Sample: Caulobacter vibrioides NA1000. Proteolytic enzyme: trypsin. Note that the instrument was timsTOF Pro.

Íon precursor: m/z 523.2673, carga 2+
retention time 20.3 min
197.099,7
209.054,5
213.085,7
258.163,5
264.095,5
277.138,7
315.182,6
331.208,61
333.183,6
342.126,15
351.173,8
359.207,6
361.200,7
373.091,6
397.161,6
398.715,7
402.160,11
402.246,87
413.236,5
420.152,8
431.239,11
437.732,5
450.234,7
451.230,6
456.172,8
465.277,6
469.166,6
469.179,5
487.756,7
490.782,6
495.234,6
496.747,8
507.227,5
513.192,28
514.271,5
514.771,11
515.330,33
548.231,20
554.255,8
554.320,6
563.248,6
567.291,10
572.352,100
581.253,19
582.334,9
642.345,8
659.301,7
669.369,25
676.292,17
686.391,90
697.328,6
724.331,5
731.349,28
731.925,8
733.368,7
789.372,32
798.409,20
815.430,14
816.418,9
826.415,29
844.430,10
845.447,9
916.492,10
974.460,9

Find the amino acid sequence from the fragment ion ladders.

Charge 2+ and m/z 523.2673 put the neutral mass of the precursor at 1044.520 Da.

y ladder (C-terminus first), start = water + proton (19.018):
y? 331.208: +312.190 = maybe R + R
y? 402.246: +71.038 = A
y? 515.330: +113.084 = L/I
y? 572.352: +57.022 = G
y? 686.391: +114.039 = N
y? 815.430: +129.039 = E
y? 916.492: +101.062 = T
Last y ion to MH+: 129.04 = E

That gives ETENGLA[312.190]; these steps do not settle the rest. L = Leu or Ile.

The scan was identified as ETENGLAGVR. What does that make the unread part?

GVR weighs 312.191, for the gap of 312.190.
Calculated mass 1044.520 Da; observed 1044.520 Da.

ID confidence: 99%
Fragment ions:
213.085,b2-H2O+
331.208,y3+
342.126,b3-H2O+
402.160,internal-TENG
402.246,y4+
450.234,y9-NH3++
456.172,b4-H2O+
513.192,b5-H2O+
514.271,prec-H2O++
515.330,y5+
572.352,y6+
669.369,y7-NH3+
686.391,y7+
798.409,y8-NH3+
815.430,y8+
916.492,y9+